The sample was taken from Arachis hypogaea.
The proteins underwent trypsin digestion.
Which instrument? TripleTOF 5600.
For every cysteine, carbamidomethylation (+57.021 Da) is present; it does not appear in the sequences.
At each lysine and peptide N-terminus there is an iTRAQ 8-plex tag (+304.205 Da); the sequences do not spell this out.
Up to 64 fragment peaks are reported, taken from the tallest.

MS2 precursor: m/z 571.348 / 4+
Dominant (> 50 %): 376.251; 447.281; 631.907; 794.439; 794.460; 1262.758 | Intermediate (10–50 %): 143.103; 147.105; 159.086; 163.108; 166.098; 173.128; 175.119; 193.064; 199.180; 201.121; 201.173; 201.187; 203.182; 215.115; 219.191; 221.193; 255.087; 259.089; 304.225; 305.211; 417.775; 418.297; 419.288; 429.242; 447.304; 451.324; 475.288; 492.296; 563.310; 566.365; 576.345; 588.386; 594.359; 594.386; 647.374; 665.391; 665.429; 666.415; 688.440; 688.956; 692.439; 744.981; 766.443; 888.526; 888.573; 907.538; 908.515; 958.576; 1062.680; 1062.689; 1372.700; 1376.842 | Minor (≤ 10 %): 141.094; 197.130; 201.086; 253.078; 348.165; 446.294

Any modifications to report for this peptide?
No modification to report.

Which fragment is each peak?
451.324 -> y1 +K, 417.775 -> y4^2 +LNR, 475.288 -> y5^2 +D, 588.386 -> y7^2 +IL, 1262.758 -> y8 +S, 688.440 -> y9^2 +L, 744.981 -> y10^2 +I, 376.251 -> b1 +A, 447.281 -> b2 +A, 594.359 -> b3 +F, 665.391 -> b4 +A, 794.439 -> b5 +E, 576.345 -> b3-H2O, 647.374 -> b4-H2O, 907.538 -> b14-H2O^2, 419.288 -> a2, 566.365 -> a3, 766.443 -> a5, 201.086 -> internal AE

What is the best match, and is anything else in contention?
AAFAEILSILDLNRK
Match confidence: 0.99

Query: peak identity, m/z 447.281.
Ion b2 is the peak at m/z 447.281: the first 2 residues (AA), charge 1+.